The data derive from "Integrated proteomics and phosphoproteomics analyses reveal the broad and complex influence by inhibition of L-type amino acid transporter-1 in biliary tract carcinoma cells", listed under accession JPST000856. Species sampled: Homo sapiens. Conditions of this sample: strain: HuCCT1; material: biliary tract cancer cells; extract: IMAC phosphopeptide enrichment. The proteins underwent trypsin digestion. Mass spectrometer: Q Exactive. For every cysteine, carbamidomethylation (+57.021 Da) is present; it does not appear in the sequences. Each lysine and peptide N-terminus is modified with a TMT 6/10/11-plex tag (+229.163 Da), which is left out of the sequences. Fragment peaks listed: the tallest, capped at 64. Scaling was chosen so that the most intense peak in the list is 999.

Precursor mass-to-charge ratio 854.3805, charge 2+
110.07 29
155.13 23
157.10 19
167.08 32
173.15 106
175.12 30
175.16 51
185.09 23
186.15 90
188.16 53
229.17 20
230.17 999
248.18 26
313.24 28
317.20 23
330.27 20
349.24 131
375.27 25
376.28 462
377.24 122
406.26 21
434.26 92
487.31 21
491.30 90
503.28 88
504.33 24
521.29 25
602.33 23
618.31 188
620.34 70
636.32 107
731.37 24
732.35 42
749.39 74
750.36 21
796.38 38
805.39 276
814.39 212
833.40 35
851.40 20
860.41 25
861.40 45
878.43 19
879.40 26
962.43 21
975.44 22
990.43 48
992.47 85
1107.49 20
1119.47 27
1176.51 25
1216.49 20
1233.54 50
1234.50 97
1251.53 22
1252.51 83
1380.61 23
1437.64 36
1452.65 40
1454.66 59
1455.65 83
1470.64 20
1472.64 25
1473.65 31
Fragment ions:
376.28 y1 +K
491.30 y2 +D
620.34 y3 +E
749.39 y4 +E
878.43 y5 +E
992.47 y6 +N
1107.49 y7 +D
377.24 b1 +F
434.26 b2 +G
602.33 y3-H2O
731.37 y4-H2O
860.41 y5-H2O
975.44 y6-NH3
1176.51 y8-H3PO4
1233.54 y9-H3PO4
503.28 b3-H3PO4
618.31 b4-H3PO4
732.35 b5-H3PO4
861.40 b6-H3PO4
990.43 b7-H3PO4
1119.47 b8-H3PO4
1234.50 b9-H3PO4
349.24 a1
406.26 a2
805.39 parent-H3PO4(2+)
230.17 intact tag
Sequences that fit: {"FGS[+79.9663]DNEEEDK": "confident"}
Elemental formula: C63[13C]8H109N14[15N]2O30P
Calculated mass: 1706.7442 Da
Precursor mass error: +1.3 ppm
Matched intensity: 67%
Bond coverage: 9 of 9
Taxon: Homo sapiens
Cleavage: one end was not made by the enzyme